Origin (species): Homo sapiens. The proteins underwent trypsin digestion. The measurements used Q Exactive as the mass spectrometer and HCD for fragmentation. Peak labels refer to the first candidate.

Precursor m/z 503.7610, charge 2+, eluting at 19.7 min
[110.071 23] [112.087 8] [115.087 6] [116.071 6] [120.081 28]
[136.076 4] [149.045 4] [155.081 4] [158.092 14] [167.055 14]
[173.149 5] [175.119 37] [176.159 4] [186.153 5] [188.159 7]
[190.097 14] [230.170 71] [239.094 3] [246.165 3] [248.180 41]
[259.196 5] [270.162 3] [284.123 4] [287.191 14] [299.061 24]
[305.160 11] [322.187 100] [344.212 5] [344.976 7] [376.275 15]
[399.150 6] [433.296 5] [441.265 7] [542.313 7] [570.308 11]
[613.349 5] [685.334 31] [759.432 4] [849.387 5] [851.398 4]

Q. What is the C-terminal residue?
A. Arginine, written R.

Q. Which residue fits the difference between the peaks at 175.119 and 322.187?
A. Observed difference: 147.068. Matching residue: phenylalanine (F). Residue mass: 147.068.

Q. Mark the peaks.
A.
* 112.087 = imm. R-NH3
* 120.081 = imm. F
* 155.081 = int(PG)
* 158.092 = y1-NH3
* 175.119 = y1
* 230.170 = intact tag
* 259.196 = a1
* 284.123 = int(PGE)
* 287.191 = b1
* 305.160 = y2-NH3
* 322.187 = y2
* 399.150 = int(PGED)
* 441.265 = b3
* 542.313 = a4
* 570.308 = b4
* 685.334 = b5

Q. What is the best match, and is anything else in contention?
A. (tmt)-GPGEDFR [98%]

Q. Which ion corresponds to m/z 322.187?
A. Assignment for m/z 322.187: y2, i.e. the last 2 residues (FR), charge 1+.

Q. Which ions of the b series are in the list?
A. b1, b3, b4 and b5.